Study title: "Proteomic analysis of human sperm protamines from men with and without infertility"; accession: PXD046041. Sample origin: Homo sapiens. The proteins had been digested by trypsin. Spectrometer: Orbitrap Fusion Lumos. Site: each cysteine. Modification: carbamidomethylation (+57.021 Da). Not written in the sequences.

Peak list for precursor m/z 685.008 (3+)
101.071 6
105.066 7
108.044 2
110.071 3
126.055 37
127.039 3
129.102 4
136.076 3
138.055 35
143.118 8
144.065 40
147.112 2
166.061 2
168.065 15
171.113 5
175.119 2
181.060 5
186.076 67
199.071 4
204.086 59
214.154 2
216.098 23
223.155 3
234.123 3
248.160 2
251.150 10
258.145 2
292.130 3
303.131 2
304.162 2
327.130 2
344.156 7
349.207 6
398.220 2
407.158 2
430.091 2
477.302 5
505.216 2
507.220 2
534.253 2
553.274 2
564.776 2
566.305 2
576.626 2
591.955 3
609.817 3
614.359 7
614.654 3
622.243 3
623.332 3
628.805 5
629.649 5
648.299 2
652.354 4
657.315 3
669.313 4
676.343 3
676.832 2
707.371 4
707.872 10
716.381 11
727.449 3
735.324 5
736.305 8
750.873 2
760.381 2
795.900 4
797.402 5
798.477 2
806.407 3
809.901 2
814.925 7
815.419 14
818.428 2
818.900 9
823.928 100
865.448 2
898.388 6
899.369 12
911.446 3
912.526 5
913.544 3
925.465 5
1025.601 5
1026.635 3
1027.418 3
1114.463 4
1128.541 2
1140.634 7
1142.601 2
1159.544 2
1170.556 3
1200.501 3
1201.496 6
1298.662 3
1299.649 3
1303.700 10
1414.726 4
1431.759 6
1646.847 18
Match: SQQYDLNALHKTTK, carrying O-linked sugar of composition HexNAc2 (+406.159 Da) at an undetermined site (90%)
Observed mass: 2052.002 Da
Assigned peaks:
147.112,y1
248.160,y2
349.207,y3
477.302,y4
614.359,y5
727.449,y6
798.477,y7
912.526,y8
1025.601,y9
1140.634,y10
1303.700,y11
652.354,y11^2
1431.759,y12
716.381,y12^2
216.098,b2
344.156,b3
507.220,b4
622.243,b5
735.324,b6
1170.556,b10
750.873,b13^2
129.102,y1-H2O
1414.726,y12-NH3
707.371,y12-H2O^2
707.872,y12-NH3^2
199.071,b2-NH3
327.130,b3-NH3
138.055,HexNAc fragment
144.065,HexNAc fragment
168.065,HexNAc-2H2O
186.076,HexNAc-H2O
204.086,HexNAc
823.928,Y0^2
925.465,Y1^2
1646.847,Y0
223.155,LH-CO internal
251.150,LH internal
292.130,QY internal
407.158,QYD internal
101.071,imm(Q)
110.071,imm(H)
136.076,imm(Y)